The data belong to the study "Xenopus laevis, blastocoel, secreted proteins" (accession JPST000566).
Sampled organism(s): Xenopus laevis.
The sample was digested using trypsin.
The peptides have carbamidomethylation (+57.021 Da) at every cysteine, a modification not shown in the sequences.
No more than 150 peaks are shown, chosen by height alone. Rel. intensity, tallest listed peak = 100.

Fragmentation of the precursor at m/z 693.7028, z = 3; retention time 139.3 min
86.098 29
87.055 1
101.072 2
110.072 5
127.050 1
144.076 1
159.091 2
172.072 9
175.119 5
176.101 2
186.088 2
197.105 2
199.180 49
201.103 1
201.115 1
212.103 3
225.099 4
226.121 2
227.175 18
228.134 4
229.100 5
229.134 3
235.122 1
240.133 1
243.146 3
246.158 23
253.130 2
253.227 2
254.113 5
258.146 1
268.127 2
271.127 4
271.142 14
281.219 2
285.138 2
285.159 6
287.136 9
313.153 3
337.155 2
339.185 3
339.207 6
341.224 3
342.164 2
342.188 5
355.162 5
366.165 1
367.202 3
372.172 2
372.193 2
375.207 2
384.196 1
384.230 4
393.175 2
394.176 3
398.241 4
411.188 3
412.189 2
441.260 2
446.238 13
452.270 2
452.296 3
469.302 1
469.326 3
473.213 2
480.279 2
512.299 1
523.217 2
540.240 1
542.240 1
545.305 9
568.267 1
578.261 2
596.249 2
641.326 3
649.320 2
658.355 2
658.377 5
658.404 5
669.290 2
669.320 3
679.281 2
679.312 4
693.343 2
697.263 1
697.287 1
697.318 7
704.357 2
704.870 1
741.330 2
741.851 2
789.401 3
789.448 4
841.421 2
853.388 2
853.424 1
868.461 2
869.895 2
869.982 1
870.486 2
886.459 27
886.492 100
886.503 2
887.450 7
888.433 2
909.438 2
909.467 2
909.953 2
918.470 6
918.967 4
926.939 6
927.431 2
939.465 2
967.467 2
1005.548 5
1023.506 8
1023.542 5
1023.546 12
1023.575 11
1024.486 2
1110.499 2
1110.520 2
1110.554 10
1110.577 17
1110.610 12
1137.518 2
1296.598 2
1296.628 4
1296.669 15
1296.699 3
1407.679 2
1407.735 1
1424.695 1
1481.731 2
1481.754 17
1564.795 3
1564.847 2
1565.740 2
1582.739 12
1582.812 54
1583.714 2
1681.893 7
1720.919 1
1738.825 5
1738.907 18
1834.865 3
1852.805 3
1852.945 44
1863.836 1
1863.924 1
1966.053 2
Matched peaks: y1 175.12; y2 246.16; y3 375.21; y4 446.24; y5 545.31; y6 658.38; y7 789.45; y8 886.49; y9 1023.54; y10 1110.58; y11 1296.67; y12 1424.70; y13 1481.73; y14 1582.81; y15 1681.89; y15++ 841.42; y16 1738.91; y17 1852.95; y17++ 926.94; y18 1966.05; b2 227.18; b3 341.22; b4 398.24; y2-NH3 229.13; y8-H2O 868.46; y9-H2O 1005.55; y12-NH3 1407.68; y12-NH3++ 704.36; y14-H2O 1564.80; y14-NH3 1565.74; y16-H2O 1720.92; y17-H2O 1834.87; y17-NH3++ 918.47; b5-NH3 480.28; a2 199.18; int(NG-CO) 144.08; int(NG) 172.07; int(GQ) 186.09; int(SH-CO) 197.11; int(PM-CO) 201.10; int(SH) 225.10; int(LN) 228.13; int(PM) 229.10; int(HP) 235.12; int(GVT-H2O) 240.13; int(GVT) 258.15; int(NGV) 271.14; int(LNG) 285.16; int(TGQ) 287.14; int(PML) 342.19; int(HPM) 366.17; int(GQW) 372.17; int(NGVT) 372.19; int(LNGV) 384.23; int(PMLV) 441.26; int(TGQW) 473.21; int(PMLVA) 512.30; Imm-L/I 86.10; Imm-N 87.06; Imm-Q 101.07; Imm-H 110.07; Imm-W 159.09; y12-NH3++ iso1 704.87; y17-NH3++ iso1 918.97; y17++ iso1 927.43
First choice: LLNGVTGQWSHPMLVAEAR [very high]
Modified residues: none
Molecular formula: C92H147N27O26S
Precursor error: +6.5 ppm
Backbone bonds with an ion: 18 of 18
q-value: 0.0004
Observed mass: 2078.087 Da
Order taken from the database: none